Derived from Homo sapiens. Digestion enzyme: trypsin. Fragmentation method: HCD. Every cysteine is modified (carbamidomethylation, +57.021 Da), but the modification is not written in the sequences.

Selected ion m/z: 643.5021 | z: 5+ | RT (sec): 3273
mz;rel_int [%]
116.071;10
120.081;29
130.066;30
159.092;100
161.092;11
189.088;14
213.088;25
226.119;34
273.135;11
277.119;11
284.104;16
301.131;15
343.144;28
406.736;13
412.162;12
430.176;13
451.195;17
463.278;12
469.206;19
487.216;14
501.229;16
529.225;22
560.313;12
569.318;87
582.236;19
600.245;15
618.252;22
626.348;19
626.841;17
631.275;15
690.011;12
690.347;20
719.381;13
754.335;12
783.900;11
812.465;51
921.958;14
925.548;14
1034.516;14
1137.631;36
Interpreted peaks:
812.465 y7
406.736 y7(2+)
925.548 y8 +L
463.278 y8(2+)
1137.631 y10 +PD
569.318 y10(2+)
719.381 y12(2+) +WN
783.900 y13(2+) +E
921.958 y15(2+) +FE
1034.516 y17(2+) +PQ
690.011 y17(3+)
189.088 b2 +ST
487.216 b6
618.252 b7 +M
560.313 y10-18(2+)
469.206 b6-18
600.245 b7-18
161.092 a2
213.088 internal PD
226.119 internal PQ
273.135 internal NW-28
277.119 internal FE
301.131 internal NW
343.144 internal PMN
412.162 internal EWN-18
430.176 internal EWN
529.225 internal PMNW
631.275 internal PQFEE
754.335 internal PMNWPQ
120.081 immonium F
159.092 immonium W
690.347 y17(3+) isotope
Best hit: STSGPGMPMNWPQFEEWNPDLPHTTTKK
Confidence: 90%
Chemical formula: C143H209N37O44S2
Bond coverage: 10 of 27
Organism: Homo sapiens
Residues whose order the peaks leave open: S1-T2, S3-G6, P8-W11, P12-Q13, F14-E15, W17-N18, P19-D20, P22-K28